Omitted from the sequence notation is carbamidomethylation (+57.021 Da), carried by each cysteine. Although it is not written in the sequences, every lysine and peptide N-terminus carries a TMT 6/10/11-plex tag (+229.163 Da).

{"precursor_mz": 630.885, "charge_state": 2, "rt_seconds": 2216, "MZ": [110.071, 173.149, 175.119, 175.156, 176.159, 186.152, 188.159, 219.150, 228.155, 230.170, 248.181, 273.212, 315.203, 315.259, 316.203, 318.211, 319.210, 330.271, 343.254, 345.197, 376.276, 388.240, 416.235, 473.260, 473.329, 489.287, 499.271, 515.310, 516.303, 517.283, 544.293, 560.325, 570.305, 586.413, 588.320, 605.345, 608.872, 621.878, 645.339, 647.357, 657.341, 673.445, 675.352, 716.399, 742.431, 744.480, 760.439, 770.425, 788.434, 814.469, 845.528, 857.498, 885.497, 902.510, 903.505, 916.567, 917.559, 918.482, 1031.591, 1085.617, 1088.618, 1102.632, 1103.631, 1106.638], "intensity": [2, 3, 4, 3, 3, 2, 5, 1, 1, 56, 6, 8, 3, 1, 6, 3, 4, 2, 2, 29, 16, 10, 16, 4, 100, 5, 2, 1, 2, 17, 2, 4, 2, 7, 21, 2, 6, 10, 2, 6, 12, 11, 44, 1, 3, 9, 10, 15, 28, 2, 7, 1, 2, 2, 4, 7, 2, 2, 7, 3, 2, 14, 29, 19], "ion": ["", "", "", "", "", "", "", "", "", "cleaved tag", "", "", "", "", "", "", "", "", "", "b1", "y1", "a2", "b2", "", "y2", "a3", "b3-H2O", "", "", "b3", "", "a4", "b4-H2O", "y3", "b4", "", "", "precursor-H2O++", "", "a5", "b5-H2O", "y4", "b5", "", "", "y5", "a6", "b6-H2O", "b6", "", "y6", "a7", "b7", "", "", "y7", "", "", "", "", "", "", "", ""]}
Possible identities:
  DATASLPK - 0.99
Molecular formula: C50[13C]8H99N11[15N]2O17
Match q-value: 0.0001
Protein: Pericentriolar material 1 protein (Pcm1, Q9R0L6)
Location: 155-162
Organism: Mus musculus
Measured neutral mass: 1259.755 Da
Order not fixed by the main ion series: none

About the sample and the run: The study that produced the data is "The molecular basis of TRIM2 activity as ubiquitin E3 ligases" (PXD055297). The study's record names Homo sapiens and Mus musculus. Conditions of this sample: method: TMT isobaric labelling, high pH reversed-phase fractionation, nanoLC-MS/MS DDA; fraction: fraction 11. For digestion, trypsin was used. Dissociation method: HCD.